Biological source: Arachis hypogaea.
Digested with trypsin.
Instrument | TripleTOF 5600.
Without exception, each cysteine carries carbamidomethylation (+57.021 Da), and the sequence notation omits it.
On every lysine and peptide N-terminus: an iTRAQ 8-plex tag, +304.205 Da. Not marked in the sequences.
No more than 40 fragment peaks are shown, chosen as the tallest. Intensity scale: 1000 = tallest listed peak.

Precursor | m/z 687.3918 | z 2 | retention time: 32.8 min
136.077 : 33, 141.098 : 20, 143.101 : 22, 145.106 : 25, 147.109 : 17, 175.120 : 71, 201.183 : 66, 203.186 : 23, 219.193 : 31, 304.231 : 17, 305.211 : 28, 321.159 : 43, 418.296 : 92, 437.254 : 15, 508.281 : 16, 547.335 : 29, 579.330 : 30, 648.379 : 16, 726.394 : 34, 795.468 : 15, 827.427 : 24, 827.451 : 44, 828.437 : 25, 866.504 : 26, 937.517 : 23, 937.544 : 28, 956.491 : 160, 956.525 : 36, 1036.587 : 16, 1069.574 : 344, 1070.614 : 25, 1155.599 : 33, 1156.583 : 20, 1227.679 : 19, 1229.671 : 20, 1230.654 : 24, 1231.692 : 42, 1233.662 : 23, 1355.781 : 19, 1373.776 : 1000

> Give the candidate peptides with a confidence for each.
LETFAAVYR
Confidence in the match: confident
Lower-ranked matches: none close

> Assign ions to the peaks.
136.077	imm(Y)
175.120	y1
305.211	tag ion
321.159	y2-NH3
418.296	b1
437.254	y3
508.281	y4
547.335	b2
579.330	y5
648.379	b3
726.394	y6
795.468	b4
827.451	y7
866.504	b5
937.517	b6
956.491	y8
1036.587	b7
1373.776	prec

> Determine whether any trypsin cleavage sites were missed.
No, none.

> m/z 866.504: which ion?
The peak at m/z 866.504 is assigned to b5, which represents the first 5 residues (LETFA), charge 1+.

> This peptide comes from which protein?
40S ribosomal protein S7 (Ahy_A05g023014, A0A445D2N6), residues 167 to 175.

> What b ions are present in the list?
b1, b2, b3, b4, b5, b6 and b7.